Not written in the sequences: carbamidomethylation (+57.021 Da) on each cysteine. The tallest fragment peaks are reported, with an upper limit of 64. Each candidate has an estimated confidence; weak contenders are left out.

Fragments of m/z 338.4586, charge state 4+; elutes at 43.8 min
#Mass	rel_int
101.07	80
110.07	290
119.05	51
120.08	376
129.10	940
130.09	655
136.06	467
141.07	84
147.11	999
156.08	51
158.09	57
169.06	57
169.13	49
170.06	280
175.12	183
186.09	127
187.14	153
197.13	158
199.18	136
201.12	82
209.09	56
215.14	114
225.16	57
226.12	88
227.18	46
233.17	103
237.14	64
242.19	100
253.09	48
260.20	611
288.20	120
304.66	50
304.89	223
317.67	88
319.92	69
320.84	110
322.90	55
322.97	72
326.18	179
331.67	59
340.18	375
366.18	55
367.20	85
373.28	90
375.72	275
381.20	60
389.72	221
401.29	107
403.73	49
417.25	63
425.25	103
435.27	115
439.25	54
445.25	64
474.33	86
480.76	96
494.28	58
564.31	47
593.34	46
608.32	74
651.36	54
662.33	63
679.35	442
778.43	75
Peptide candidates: {"ANKLDHVVTIIK": "99%"}
Modifications: none; Molecular formula: C61H107N17O17; Calculated monoisotopic mass: 1349.8031 Da; Explained intensity: 62%; Bond coverage: 7 of 11; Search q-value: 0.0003; Taxon: Homo sapiens; Observed mass: 1349.805 Da; Order not shown by the fragments: A1-N2, K3-H6
Annotated peaks:
110.07: imm. H
129.10: y1-H2O
130.09: y1-NH3
147.11: y1
158.09: a2
169.06: b2-NH3
186.09: b2
187.14: y3++
197.13: int TI-H2O
199.18: int II-CO
201.12: int VT
215.14: int TI
227.18: int II
237.14: int HV
242.19: y2-H2O
253.09: int DH
260.20: y2
331.67: b6-NH3++
340.18: b6++
366.18: int LDH
373.28: y3
381.20: b7-NH3++
389.72: b7++
439.25: b8++
474.33: y4
480.76: b9-H2O++
494.28: int KLDH
651.36: a6
662.33: b6-NH3
679.35: b6
778.43: b7

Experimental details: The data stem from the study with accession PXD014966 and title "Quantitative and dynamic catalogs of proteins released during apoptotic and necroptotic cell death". In terms of species, the sample is from Homo sapiens. Experimental condition: treatment: vehicle (DMSO); time: 7 h; method: label-free. The proteins underwent trypsin digestion. Peptide fragmentation: HCD.